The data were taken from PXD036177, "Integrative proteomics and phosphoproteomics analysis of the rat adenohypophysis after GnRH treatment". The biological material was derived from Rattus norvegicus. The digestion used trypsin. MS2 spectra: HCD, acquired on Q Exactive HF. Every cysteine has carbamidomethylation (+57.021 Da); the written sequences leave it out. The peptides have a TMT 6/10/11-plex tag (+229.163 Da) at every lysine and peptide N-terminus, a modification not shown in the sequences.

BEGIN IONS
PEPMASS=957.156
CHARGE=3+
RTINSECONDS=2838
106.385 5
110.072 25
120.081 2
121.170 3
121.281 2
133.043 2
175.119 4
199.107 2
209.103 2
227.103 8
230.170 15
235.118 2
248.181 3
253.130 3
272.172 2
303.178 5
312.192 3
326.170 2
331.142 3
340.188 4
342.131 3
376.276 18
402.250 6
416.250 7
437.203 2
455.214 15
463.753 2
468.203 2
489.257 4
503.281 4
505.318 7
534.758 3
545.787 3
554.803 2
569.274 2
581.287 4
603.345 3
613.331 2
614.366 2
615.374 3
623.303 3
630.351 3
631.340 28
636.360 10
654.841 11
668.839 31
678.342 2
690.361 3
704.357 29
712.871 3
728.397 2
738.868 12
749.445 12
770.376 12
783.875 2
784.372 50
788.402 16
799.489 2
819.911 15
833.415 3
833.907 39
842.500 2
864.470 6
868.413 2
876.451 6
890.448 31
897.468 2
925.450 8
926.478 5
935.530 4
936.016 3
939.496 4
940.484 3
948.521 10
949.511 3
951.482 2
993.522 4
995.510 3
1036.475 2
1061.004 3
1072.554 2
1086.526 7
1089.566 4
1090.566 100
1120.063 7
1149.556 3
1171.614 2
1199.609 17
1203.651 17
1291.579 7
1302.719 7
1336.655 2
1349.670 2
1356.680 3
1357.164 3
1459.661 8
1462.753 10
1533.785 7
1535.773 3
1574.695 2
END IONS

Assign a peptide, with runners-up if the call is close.
WSQPPTCLHACVIPEDIMEK (0.99)

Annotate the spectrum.
y7 (1090.57) | b11^2 (784.37) | b12^2 (833.91) | b9^2 (668.84) | b13^2 (890.45) | b10^2 (704.36) | b3 (631.34) | H immonium (110.07) | y1 (376.28) | y8 (1203.65) | b8 (1199.61) | whole tag (230.17) | IPED internal (455.21) | y4 (749.45) | y10 (1462.75) | y3 (636.36) | PE internal (227.10) | b7 (1086.53) | y11 (1533.79) | y2 (505.32) | y9 (1302.72) | y17^2 (1120.06) | b1 (416.25) | y5 (864.47) | b2 (503.28) | IPE internal (340.19) | y6 (993.52) | y7^2 (545.79) | PED internal (342.13) | ACV internal (331.14) | b16^2 (1061.00) | a3 (603.35) | y7-18 (1072.55) | HACV internal (468.20) | b3-18 (613.33) | a8 (1171.61) | b4 (728.40) | PT internal (199.11) | parent-17^3 (951.48) | HA internal (209.10) | C(cam) immonium (133.04) | PPTCL internal (569.27)

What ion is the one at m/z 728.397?
m/z 728.397 is labelled b4, which refers to the first 4 residues (WSQP), charge 1+.